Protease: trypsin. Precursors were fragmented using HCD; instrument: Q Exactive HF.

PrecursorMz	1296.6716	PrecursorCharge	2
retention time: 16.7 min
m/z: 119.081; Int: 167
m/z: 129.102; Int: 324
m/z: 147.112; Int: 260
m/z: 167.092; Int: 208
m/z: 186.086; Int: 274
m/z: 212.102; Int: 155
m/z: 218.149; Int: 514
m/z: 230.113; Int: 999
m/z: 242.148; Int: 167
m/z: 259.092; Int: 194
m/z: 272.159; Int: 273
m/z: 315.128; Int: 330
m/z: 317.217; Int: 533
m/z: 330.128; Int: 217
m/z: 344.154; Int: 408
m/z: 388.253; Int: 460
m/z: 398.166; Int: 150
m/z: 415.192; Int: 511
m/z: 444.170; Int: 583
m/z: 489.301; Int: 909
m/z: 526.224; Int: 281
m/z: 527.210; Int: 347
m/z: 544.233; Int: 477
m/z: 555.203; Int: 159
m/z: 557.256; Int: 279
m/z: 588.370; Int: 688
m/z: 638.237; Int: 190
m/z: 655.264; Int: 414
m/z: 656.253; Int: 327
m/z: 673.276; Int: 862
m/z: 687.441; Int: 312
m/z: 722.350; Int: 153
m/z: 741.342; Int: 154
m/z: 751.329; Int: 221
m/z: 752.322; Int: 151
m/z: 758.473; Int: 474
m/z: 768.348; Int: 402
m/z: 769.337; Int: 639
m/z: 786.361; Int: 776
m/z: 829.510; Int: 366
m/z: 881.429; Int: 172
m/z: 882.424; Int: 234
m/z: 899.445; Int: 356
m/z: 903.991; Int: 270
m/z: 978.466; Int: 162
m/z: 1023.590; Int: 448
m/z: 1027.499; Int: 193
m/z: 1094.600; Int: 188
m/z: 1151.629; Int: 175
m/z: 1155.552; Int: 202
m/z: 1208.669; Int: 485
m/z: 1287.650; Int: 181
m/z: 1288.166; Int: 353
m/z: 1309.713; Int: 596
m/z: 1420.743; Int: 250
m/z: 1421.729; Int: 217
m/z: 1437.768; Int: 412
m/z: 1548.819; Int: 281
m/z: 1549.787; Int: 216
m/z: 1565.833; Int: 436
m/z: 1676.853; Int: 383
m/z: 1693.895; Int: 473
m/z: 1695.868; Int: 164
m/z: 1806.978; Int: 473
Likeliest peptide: TQNAEEIIQQQTGGAH(+57.02)AAVVTAVAK
How sure: high, 90%
Modifications: carbamidomethylation on H16
Formula: C109H182N34O39
Monoisotopic mass: 2591.3303 Da
Intensity explained: 85%
Matched peaks:
- 129.102: y1-18
- 147.112: y1
- 186.086: int NA
- 212.102: b2-18
- 218.149: y2
- 230.113: b2
- 242.148: int IQ
- 259.092: int EE
- 272.159: int VTA
- 315.128: int NAE
- 317.217: y3
- 330.128: int AEE
- 344.154: b3
- 388.253: y4
- 398.166: b4-17
- 415.192: b4
- 444.170: int NAEE
- 489.301: y5
- 526.224: b5-18
- 527.210: b5-17
- 544.233: b5
- 588.370: y6
- 655.264: b6-18
- 656.253: b6-17
- 673.276: b6
- 687.441: y7
- 758.473: y8
- 768.348: b7-18
- 769.337: b7-17
- 786.361: b7
- 829.510: y9
- 881.429: b8-18
- 899.445: b8
- 903.991: y18^2
- 1023.590: y10
- 1027.499: b9
- 1155.552: b10
- 1208.669: y13
- 1287.650: p-18^2
- 1309.713: y14
- 1420.743: y15-17
- 1437.768: y15
- 1548.819: y16-17
- 1565.833: y16
- 1676.853: y17-17
- 1693.895: y17
- 1806.978: y18